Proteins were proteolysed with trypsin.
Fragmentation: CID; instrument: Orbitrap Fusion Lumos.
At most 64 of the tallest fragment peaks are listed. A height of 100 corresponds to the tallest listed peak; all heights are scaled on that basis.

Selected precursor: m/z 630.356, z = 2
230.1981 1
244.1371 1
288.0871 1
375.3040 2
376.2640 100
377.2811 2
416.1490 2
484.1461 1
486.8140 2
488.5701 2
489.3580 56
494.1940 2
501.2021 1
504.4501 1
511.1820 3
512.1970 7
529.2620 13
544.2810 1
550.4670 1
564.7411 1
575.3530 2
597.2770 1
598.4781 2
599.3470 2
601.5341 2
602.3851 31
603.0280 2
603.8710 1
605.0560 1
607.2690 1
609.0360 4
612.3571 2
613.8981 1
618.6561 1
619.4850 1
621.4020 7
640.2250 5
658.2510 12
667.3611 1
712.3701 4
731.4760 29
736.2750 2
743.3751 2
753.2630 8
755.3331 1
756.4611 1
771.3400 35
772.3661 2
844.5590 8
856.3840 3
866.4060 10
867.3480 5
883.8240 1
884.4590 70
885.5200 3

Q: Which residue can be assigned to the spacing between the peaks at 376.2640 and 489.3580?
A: The residue mass of leucine or isoleucine (L/I) is 113.0841, which matches the gap of 113.0940.

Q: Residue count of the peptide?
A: It has 9 residues.

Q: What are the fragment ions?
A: b3 at 288.0871 | y1 at 376.2640 | b4 at 416.1490 | y6(2+) at 486.8140 | y2 at 489.3580 | b5-NH3 at 512.1970 | b6-H2O at 640.2250 | b6 at 658.2510 | y4 at 731.4760 | b7 at 771.3400 | y5 at 844.5590 | b8-H2O at 866.4060 | b8 at 884.4590

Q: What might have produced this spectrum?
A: GDDQLELIK(tmt)
Confidence: 0.98

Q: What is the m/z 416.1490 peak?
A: At m/z 416.1490 the ion is b4, which denotes the first 4 residues (GDDQ), charge 1+.

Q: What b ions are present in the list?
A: b3, b4, b6, b7 and b8.